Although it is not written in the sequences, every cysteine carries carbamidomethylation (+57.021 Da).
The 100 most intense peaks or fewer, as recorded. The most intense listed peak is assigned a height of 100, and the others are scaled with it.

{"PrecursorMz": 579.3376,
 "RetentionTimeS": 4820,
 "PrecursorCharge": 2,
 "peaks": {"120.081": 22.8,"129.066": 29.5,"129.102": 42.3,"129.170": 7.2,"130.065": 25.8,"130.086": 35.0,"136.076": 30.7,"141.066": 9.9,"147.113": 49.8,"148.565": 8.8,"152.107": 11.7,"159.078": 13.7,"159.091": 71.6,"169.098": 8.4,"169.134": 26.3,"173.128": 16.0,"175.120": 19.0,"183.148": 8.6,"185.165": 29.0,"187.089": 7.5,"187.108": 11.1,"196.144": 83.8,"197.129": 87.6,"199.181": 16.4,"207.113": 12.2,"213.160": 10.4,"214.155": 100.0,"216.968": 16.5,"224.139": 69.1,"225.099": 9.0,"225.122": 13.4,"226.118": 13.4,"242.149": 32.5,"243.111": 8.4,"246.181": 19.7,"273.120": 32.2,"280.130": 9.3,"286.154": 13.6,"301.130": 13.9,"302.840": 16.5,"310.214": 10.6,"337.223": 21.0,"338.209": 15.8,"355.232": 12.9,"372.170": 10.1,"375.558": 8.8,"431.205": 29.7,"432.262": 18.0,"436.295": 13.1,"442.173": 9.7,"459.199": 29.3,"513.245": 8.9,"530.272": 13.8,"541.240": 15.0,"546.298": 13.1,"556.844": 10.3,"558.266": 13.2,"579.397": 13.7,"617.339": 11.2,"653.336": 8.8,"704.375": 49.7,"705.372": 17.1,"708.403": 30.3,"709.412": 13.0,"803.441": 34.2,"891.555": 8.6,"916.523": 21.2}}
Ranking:
1. QLIVSANWVK (prob. 0.99)
Formula: C54H88N14O14 | Theoretical neutral mass: 1156.6604 Da | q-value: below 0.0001 | Protein match: YicC family protein (PMI3150, B4F0W2) | Location: 87-96 | Measured neutral mass: 1156.661 Da
Fragment ions: y1-H2O 129.102; y1-NH3 130.086; internal SA-H2O 141.066; y1 147.113; internal SA 159.078; imm(W) 159.091; internal VS-H2O 169.098; internal IV-CO 185.165; internal VS 187.108; internal IV 213.160; a2 214.155; b2-H2O 224.139; b2-NH3 225.122; b2 242.149; y2 246.181; internal SAN 273.120; internal WV 286.154; internal NW 301.130; b3-H2O 337.223; b3-NH3 338.209; b3 355.232; y3 432.262; b4-H2O 436.295; internal SANW 459.199; y4 546.298; y5 617.339; y6 704.375; y6 iso1 705.372; b7-H2O 708.403; b7-H2O iso1 709.412; y7 803.441; y8 916.523

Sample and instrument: Species listed for the study: Candida albicans and Proteus mirabilis HI4320. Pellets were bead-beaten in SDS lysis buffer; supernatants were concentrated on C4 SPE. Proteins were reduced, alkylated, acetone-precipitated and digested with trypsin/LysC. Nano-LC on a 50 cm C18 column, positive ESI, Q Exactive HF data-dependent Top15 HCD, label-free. Conditions of this sample: strain: HI4320; medium: KBM cell culture medium; treatment: none (unconditioned medium); time: 5 h. The protease here was trypsin. The data come from Q Exactive HF.